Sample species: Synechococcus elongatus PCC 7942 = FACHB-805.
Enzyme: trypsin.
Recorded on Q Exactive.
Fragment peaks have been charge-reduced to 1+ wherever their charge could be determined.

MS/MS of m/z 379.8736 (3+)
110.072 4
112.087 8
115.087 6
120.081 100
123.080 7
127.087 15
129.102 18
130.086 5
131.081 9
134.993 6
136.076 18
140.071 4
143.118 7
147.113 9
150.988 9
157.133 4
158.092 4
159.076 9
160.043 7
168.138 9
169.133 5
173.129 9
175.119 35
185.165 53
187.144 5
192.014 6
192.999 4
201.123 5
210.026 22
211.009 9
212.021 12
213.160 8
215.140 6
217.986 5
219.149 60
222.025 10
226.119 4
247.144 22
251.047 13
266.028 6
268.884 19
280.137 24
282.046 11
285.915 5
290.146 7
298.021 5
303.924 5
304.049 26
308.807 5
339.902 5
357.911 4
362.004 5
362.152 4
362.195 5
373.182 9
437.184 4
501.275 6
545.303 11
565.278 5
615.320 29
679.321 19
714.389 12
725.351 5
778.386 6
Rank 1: IVFVNKM[Oxidation]DR - 99%
PTMs: oxidation on M7 | Elemental formula: C50H84N14O14S | Backbone bonds with an ion: 7 of 8 | Protein match: Elongation factor G (fusA, Q31PV4) | Residues: 131-139 | Organism: Synechococcus elongatus | Precursor neutral mass: 1136.599 Da | Order taken from the database: I1-V2
Assignments: {"imm R-NH3": 112.087, "imm F": 120.081, "y1-NH3": 158.092, "y1": 175.119, "a2": 185.165, "b2": 213.160, "y2": 290.146, "y3-CH4SO": 373.182, "y3": 437.184, "y4-CH4SO": 501.275, "y4": 565.278, "y5-CH4SO": 615.320, "y5": 679.321, "y6-CH4SO": 714.389, "y6": 778.386}